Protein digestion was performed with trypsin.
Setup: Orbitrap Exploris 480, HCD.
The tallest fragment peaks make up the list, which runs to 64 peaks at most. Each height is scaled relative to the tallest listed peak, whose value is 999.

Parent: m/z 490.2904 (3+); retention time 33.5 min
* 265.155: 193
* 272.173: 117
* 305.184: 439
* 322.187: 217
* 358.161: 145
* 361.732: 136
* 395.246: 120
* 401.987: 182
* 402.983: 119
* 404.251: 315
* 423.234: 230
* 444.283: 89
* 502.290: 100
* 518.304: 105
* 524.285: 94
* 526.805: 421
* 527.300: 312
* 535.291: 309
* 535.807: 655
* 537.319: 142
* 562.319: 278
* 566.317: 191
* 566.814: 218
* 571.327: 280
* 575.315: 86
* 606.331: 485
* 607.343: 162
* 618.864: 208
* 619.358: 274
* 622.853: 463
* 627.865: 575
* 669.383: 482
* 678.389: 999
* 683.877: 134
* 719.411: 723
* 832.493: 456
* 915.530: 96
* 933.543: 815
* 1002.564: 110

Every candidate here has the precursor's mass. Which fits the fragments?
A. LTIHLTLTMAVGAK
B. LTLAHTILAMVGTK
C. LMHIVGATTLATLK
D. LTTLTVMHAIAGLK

Answer: B

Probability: 99%
Identified fragments: 678.389 is y13++; 933.543 is y9; 719.411 is y7; 535.807 is y10++; 627.865 is y12++; 606.331 is y6; 669.383 is y13-H2O++; 832.493 is y8; 305.184 is y3; 526.805 is y10-H2O++; 404.251 is y4; 535.291 is y5; 571.327 is y11++; 562.319 is y11-H2O++; 619.358 is b6-H2O; 423.234 is int TLAH; 322.187 is int LAH; 618.864 is y12-H2O++; 518.304 is b5-H2O; 915.530 is y9-H2O